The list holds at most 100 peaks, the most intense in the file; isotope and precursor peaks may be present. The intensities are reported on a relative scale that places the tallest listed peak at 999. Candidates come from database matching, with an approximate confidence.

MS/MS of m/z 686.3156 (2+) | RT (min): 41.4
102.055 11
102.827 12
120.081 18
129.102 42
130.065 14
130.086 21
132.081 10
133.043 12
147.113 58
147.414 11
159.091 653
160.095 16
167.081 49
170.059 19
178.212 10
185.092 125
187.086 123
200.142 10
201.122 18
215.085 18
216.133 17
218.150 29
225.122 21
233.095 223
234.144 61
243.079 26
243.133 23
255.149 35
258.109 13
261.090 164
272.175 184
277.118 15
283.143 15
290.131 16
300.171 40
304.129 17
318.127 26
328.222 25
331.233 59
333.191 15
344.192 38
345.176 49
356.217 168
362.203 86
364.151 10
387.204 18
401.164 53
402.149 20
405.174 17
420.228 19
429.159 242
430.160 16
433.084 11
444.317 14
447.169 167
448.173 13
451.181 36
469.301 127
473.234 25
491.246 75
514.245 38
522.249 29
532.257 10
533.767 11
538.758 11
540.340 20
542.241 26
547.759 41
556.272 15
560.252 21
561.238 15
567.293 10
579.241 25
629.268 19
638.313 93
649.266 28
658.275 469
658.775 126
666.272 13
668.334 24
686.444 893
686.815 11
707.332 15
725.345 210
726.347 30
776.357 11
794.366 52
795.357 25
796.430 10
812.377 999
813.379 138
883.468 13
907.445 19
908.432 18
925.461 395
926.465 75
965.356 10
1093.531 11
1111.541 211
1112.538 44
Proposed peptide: EMWISSFEQSK
Estimated confidence: 0.99
Runners-up: nothing close
PTMs: none; Error: -0.7 ppm; Matched intensity: 63%; Cleavages seen: 9 of 10; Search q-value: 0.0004; Order not fixed by the main ion series: E1-M2
Fragment ions: 102.06 a1 | 120.08 immonium F | 129.10 y1-H2O | 130.09 y1-NH3 | 147.11 y1 | 159.09 immonium W | 160.10 immonium W 13C | 201.12 internal IS | 216.13 y2-H2O | 233.10 a2 | 234.14 y2 | 243.08 b2-H2O | 258.11 internal EQ | 261.09 b2 | 272.18 internal WI-CO | 277.12 internal FE | 290.13 internal MW-CO | 300.17 internal WI | 318.13 internal MW | 344.19 y3-H2O | 345.18 y3-NH3 | 362.20 y3 | 364.15 internal SFE | 387.20 internal WIS | 405.17 internal FEQ | 429.16 b3-H2O | 430.16 b3-H2O 13C | 447.17 b3 | 448.17 b3 13C | 451.18 internal SSFE | 473.23 y4-H2O | 491.25 y4 | 532.26 a4 | 542.24 b4-H2O | 547.76 y9-NH3++ | 556.27 y9++ | 560.25 b4 | 629.27 b5-H2O | 638.31 y5 | 707.33 y6-H2O | 725.35 y6 | 726.35 y6 13C | 794.37 y7-H2O | 795.36 y7-NH3 | 812.38 y7 | 813.38 y7 13C | 907.45 y8-H2O | 908.43 y8-NH3 | 925.46 y8 | 926.47 y8 13C | 1093.53 y9-H2O | 1111.54 y9 | 1112.54 y9 13C

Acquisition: The sample: run type: standard; material: synthetic tryptic peptide pool. Instrument = Orbitrap Fusion ETD; fragmentation = HCD. Material: synthetic peptides.